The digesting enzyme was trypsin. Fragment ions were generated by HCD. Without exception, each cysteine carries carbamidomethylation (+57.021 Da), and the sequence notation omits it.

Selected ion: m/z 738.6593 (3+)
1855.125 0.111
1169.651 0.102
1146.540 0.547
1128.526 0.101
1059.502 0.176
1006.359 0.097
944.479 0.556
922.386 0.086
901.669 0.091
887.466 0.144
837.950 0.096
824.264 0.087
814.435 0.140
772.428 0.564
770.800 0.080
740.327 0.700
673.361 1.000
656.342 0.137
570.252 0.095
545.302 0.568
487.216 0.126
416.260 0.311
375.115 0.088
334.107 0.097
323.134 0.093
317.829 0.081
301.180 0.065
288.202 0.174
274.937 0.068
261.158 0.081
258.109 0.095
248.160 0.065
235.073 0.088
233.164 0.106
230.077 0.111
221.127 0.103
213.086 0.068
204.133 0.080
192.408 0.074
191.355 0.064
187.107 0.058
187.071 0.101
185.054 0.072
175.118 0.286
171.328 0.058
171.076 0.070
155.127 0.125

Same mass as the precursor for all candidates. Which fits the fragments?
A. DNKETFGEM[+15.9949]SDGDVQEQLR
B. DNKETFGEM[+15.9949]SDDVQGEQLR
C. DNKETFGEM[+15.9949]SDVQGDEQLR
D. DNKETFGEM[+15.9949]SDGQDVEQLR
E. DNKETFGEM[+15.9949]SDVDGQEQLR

Answer: A
Matched fragment ions of the b and y series: 13 for A, 10 for B, 10 for C, 11 for D and 11 for E.

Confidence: near certain, 99%
Matched peaks: 171.076: b3-NH3^2+ | 175.118: y1 | 187.071: internal GE | 230.077: b2 | 235.073: internal M[+15.9949]S | 258.109: internal QE | 288.202: y2 | 334.107: internal GEM[+15.9949] | 375.115: internal SDGD | 416.260: y3 | 487.216: b4 | 545.302: y4 | 570.252: b5-H2O | 656.342: y5-NH3 | 673.361: y5 | 740.327: y13^2+ | 772.428: y6 | 887.466: y7 | 944.479: y8 | 1059.502: y9 | 1128.526: y10-H2O | 1146.540: y10